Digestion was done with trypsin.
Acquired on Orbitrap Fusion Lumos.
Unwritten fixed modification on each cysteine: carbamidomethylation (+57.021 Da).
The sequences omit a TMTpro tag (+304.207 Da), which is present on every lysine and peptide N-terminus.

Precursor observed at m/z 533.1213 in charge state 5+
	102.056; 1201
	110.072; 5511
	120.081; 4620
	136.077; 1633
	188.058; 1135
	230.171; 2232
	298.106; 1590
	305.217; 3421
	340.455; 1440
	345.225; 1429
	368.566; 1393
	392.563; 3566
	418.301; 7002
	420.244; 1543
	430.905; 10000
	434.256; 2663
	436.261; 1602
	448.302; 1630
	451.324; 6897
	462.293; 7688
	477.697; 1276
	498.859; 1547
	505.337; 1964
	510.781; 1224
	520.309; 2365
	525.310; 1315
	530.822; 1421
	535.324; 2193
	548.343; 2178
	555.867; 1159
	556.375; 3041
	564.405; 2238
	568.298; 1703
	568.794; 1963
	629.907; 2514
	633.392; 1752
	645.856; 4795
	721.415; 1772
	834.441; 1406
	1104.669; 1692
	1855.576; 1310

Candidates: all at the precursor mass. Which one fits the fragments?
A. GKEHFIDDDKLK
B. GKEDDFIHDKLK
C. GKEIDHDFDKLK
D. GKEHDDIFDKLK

D, i.e. GKEHDDIFDKLK. How many b and y ions match? 6 for A, 5 for B, 6 for C and 10 for D.

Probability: 99%
What each peak is: [(102.056, "immonium E"), (110.072, "immonium H"), (120.081, "immonium F"), (305.217, "tag ion"), (392.563, "b5+++"), (430.905, "b6+++"), (451.324, "y1"), (462.293, "b3++"), (498.859, "y3++"), (530.822, "b4++"), (548.343, "internal DK"), (556.375, "y4++"), (564.405, "y2"), (629.907, "y5++"), (645.856, "b6++")]